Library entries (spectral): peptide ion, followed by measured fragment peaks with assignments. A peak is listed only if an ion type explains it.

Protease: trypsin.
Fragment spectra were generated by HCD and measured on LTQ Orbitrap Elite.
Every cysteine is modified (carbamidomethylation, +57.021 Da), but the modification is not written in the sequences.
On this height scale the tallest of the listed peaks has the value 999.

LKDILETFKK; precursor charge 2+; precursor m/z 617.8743
120.081[57] imm. F;129.102[999] y1-18;147.113[116] y1;242.187[117] b2;357.215[103] b3;422.276[56] y3;523.319[57] y4;561.331[251] y9^2+
652.368[52] y5;765.451[208] y6;878.550[70] y7;993.566[582] y8
P(correct): 0.99

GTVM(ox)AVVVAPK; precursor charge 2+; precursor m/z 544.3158
129.103[819] y1-18;130.086[172] y1-17;131.082[171] a2;141.067[176] b2-18;147.113[408] y1;159.077[264] b2;240.133[534] b3-18;244.167[999] y2
315.204[495] y3;318.149[228] internal-VM(ox)A;387.170[138] b4-18;414.273[240] y4;415.748[188] y8^2+;433.281[148] y9-64^2+;465.279[371] y9^2+;512.316[162] prec-64^2+
513.344[389] y5;535.312[461] prec-18^2+;612.408[298] y6;683.449[847] y7;766.484[364] y8-64;830.481[817] y8
P(correct): 0.99

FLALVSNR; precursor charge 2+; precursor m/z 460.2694
120.081[564] imm. F;157.135[59] internal-LA-28;175.119[95] y1;185.128[78] internal-LA;233.165[448] a2;261.160[321] b2;332.197[147] b3;376.196[107] y3
451.263[73] prec-18^2+;475.263[261] y4;588.344[287] y5;659.384[999] y6;772.468[83] y7
P(correct): 0.99

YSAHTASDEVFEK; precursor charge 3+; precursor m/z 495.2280
120.081[145] imm. F;129.103[242] y1-18;130.087[87] y1-17;136.076[999] imm. Y;147.113[204] y1;223.108[66] a2;258.145[52] y2-18;276.157[74] y2
296.136[62] internal-SAH;423.228[128] y3;522.291[73] y4;572.766[149] y10-18^2+;581.775[86] y10^2+;633.329[43] y5-18;651.336[57] y5;651.804[46] y12-18^2+
660.810[99] y12^2+;766.370[53] y6;853.403[94] y7;924.438[71] y8;1025.486[118] y9
P(correct): 0.99